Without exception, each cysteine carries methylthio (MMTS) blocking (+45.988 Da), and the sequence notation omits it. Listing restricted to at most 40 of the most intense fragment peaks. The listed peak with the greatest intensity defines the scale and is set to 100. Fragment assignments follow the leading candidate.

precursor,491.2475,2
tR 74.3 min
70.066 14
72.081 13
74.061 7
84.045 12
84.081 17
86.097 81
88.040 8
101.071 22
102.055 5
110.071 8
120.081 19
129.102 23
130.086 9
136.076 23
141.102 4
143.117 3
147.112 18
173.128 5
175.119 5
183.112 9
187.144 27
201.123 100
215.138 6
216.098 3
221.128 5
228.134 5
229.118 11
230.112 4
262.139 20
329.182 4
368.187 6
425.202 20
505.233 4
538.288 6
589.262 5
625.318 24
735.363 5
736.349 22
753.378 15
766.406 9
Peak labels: 147.112 = y1, 262.139 = y2, 425.202 = y3, 538.288 = y4, 625.318 = y5, 753.378 = y6, 229.118 = b2, 129.102 = y1-H2O, 130.086 = y1-NH3, 735.363 = y6-H2O, 736.349 = y6-NH3, 368.187 = y6-H2O++, 88.040 = a1, 201.123 = a2, 329.182 = a3, 216.098 = int. QS, 84.045 = imm Q-NH3, 84.081 = imm K-NH3, 86.097 = imm L/I, 101.071 = imm Q, 136.076 = imm Y
Peptide call: DLQSLYDK
Reliability: confident, 99%
Elemental formula: C43H68N10O16
Theoretical neutral mass: 980.4815 Da
Precursor error: -1.0 ppm
Matched intensity: 74%
Bond coverage: 6 of 7
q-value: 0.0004
Protein match: E3 ubiquitin-protein ligase TOM1 (TOM1, Q03280)
Residues: 2772-2779
Observed mass: 980.480 Da

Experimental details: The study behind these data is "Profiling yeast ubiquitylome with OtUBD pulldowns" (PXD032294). The sample was prepared from Saccharomyces cerevisiae. The sample: material: whole cell lysate, affinity pulldown eluate; medium: YPD; time: mid-exponential phase. Proteins were digested with trypsin. Spectra from Q Exactive.